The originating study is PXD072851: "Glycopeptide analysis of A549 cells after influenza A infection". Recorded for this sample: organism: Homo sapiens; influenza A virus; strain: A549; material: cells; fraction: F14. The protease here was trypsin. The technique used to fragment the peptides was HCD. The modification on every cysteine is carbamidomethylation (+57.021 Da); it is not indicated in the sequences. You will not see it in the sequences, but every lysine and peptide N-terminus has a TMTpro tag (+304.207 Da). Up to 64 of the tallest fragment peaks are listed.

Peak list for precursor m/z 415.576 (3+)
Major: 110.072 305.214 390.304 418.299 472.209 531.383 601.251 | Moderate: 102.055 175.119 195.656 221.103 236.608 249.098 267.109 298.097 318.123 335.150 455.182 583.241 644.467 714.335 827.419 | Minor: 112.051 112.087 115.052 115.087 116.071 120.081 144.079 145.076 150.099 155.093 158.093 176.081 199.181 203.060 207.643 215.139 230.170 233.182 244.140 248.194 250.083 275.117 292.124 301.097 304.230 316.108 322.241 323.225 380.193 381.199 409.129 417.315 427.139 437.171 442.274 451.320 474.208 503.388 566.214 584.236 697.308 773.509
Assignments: 175.12 [y1], 335.15 [y2], 472.21 [y3], 236.61 [y3++], 601.25 [y4], 714.34 [y5], 827.42 [y6], 418.30 [b1], 531.38 [b2], 644.47 [b3], 773.51 [b4], 158.09 [y1-NH3], 318.12 [y2-NH3], 455.18 [y3-NH3], 583.24 [y4-H2O], 292.12 [y4-H2O++], 697.31 [y5-NH3], 390.30 [a1], 503.39 [a2], 249.10 [internal EH-H2O], 267.11 [internal EH], 298.10 [internal HC], 380.19 [internal LEH], 409.13 [internal EHC-H2O], 427.14 [internal EHC], 102.06 [Imm-E], 110.07 [Imm-H], 112.09 [Imm-R-NH3], 305.21 [intact tag]
Best hit: ILLEHCR
Estimated probability: 0.50
Close rivals: LLLEHCR (0.45)
Observed mass: 1243.706 Da